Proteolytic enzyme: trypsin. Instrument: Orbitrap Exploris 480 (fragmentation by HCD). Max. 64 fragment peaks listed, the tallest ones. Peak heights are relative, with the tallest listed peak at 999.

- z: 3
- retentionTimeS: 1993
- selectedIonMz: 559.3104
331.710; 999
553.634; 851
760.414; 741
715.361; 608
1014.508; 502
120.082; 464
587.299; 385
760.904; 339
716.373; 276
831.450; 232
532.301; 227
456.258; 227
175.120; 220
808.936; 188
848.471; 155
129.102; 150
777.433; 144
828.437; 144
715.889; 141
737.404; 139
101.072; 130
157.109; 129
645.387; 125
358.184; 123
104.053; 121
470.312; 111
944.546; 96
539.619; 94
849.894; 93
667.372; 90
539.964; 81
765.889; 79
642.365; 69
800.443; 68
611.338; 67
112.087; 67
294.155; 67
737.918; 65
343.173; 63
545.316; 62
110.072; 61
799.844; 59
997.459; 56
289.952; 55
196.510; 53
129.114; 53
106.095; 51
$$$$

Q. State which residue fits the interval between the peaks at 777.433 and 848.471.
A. Gap 71.038: alanine (A), residue mass 71.037.

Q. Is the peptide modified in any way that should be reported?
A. Nope.

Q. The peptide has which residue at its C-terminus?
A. R = arginine.

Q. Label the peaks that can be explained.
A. y1 (175.120), y5^2 (331.710), y6 (777.433), y7 (848.471), y9^2 (545.316), y11^2 (667.372), y13^2 (760.414), b3 (343.173), b4 (456.258), b5 (587.299), b5^2 (294.155), b6 (715.361), b6^2 (358.184), b7 (828.437), b9 (1014.508), b12^2 (715.889), y1-H2O (157.109), y4-NH3 (532.301), y5-NH3 (645.387), y7-NH3 (831.450), y8-NH3 (944.546), b9-NH3 (997.459), a1 (129.114), a7 (800.443), precursor-NH3^3 (553.634), Q immonium (101.072), M immonium (104.053), R-NH3 immonium (112.087), F immonium (120.082)

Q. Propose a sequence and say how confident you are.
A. RGEIMQIADIFRAR
Estimated probability: 0.99

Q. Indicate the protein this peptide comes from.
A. Acetolactate synthase small subunit (SAMN02745219_01103, A0A1M6E5A2, Desulfofundulus thermosubterraneus), residues 98 to 111 (not unique: other genes encoding it, 1).

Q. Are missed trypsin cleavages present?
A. 2, namely after R1 and R12.

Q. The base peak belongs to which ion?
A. The peak at m/z 331.710 is assigned to y5^2, which represents the last 5 residues (IFRAR), charge 2+.